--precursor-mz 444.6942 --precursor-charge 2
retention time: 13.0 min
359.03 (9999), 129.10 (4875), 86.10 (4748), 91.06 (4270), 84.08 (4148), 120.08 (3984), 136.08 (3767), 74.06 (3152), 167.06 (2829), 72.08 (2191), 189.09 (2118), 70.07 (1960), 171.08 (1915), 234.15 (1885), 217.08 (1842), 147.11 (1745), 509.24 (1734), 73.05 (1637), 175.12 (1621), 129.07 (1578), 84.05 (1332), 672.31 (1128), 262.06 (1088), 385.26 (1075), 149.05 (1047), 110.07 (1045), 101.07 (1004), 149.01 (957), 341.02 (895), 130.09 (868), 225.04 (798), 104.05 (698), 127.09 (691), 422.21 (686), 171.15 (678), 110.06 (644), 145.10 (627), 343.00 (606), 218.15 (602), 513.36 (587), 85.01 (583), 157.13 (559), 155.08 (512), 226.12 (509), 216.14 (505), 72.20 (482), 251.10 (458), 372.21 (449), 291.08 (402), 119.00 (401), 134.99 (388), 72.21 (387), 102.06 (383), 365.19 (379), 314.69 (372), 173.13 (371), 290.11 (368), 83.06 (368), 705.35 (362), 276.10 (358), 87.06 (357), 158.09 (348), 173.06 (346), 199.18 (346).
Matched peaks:
  74.06 a1
  84.08 K-17 immonium
  104.05 M immonium
  129.10 y1-18
  130.09 y1-17
  136.08 Y immonium
  147.11 y1
  189.09 a2
  216.14 y2-18
  217.08 b2
  234.15 y2
  276.10 int SGM
  365.19 y3
  422.21 y4
  509.24 y5
  672.31 y6
Putative peptide: TDYSGMSK, 99%
Modifications: none
Chemical formula: C36H57N9O15S
Calculated monoisotopic mass: 887.3695 Da
Precursor mass error: +4.9 ppm
Taxon: Kuenenia stuttgartiensis
Precursor neutral mass: 887.374 Da
Residues the ladder does not order: T1-D2

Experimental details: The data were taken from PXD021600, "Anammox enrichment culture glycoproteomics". Species in the dataset: Candidatus Kuenenia stuttgartensis and Candidatus Brocadia sapporoensis. Sample details: material: enrichment culture biomass. Cleaved with trypsin. Recorded with HCD fragmentation (instrument: Q Exactive).